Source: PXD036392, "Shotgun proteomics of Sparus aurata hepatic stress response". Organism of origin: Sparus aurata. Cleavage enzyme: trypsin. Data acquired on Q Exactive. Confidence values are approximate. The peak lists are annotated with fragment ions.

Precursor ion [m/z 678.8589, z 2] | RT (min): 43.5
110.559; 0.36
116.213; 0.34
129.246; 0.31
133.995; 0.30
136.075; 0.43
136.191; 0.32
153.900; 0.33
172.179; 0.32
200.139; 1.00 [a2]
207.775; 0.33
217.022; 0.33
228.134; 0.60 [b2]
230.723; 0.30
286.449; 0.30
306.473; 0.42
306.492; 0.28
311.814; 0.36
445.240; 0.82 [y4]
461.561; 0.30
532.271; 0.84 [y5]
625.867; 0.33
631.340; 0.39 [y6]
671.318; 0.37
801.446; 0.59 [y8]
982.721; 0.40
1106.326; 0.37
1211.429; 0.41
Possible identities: {"NLEQAGLVSPSNK": "probable"}
Modified residues: none
Elemental formula: C57H97N17O21
Mass error: -0.9 ppm
Cleavages seen: 5 of 12
Source protein: IQ motif containing GTPase activating protein 2 (IQGAP2, A0A671TM12)
Protein positions: 1469-1481
Observed mass: 1355.703 Da
Order not fixed by the main ion series: N1-L2, E3-A5, G6-L7, P10-K13